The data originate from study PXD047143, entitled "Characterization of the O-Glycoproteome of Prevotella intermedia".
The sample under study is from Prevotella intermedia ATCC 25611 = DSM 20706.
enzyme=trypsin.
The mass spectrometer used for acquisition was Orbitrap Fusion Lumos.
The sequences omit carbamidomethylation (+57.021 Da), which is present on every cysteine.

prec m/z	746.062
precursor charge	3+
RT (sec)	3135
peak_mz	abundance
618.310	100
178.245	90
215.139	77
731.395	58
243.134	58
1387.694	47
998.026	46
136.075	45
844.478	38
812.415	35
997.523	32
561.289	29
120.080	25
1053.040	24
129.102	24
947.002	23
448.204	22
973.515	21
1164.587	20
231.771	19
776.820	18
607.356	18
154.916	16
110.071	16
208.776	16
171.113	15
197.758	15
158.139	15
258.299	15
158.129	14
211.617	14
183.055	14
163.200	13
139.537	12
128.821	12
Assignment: unknown
Observed mass: 2235.164 Da